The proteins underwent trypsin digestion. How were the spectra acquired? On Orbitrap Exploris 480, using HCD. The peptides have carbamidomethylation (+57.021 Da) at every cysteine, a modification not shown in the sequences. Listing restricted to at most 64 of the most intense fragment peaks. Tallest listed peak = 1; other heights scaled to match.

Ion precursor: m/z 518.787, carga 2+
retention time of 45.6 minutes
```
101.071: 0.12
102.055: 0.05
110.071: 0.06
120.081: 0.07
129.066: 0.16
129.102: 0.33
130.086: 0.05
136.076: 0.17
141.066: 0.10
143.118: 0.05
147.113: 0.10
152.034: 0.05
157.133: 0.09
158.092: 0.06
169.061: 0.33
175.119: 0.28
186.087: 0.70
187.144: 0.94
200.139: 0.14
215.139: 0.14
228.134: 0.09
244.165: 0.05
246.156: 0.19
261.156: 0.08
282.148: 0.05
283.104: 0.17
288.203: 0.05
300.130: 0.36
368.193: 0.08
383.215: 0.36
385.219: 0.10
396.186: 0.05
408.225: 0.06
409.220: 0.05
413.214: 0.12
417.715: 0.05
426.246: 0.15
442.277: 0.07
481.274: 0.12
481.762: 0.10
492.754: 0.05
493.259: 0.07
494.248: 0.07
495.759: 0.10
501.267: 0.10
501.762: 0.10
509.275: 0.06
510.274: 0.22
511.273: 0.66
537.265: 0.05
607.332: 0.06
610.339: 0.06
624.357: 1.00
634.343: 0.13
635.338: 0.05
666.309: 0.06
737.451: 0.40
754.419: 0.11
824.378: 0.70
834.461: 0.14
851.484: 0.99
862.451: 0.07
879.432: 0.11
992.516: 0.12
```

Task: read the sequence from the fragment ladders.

At charge 2+, a precursor m/z of 518.787 gives a neutral mass of 1035.559 Da.

y series, read from the C-terminus, beginning at water plus a proton (19.018):
y1 175.119: +156.101 = R
y2 246.156: +71.037 = A
y3 383.215: +137.059 = H
y4 511.273: +128.058 = Q
y5 624.357: +113.084 = L/I
y7 851.484: +227.127 = maybe A + R, or L/I + N, or Q + V; order not shown
Last y ion to MH+: 185.08 = maybe A + N, or G + Q; order not shown

b ladder as read from the N-terminus, with a proton (1.007) as the base:
b2 186.087: +185.080 = maybe A + N, or G + Q; order not shown
b3 300.130: +114.043 = N
b4 413.214: +113.084 = L/I
b? 862.451: +449.237 = a gap, left open
Gap from the last b ion to MH+ - H2O: 156.11 = R

From these steps alone: [gap 185.080]NLLQHAR. Leu and Ile weigh the same, so both are written L.

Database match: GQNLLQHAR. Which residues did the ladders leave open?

The gap of 185.080 is GQ, calculated 185.080.
The whole peptide comes to 1035.557 Da, against 1035.559 measured.

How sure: 99%
Fragment ions: y1 +R 175.12, y2 +A 246.16, y3 +H 383.22, y4 +Q 511.27, y5 +L 624.36, y7 +NL 851.48, y7++ 426.25, b2 +GQ 186.09, b3 +N 300.13, b4 +L 413.21, b8 862.45, y4-H2O 493.26, y4-NH3 494.25, y5-NH3 607.33, y7-NH3 834.46, y8-NH3++ 481.76, b2-NH3 169.06, b3-NH3 283.10, b4-NH3 396.19, b5-NH3 509.28, a2 158.09, a4 385.22, parent-NH3++ 510.27, internal NL-CO 200.14, internal NL 228.13, Q immonium 101.07, H immonium 110.07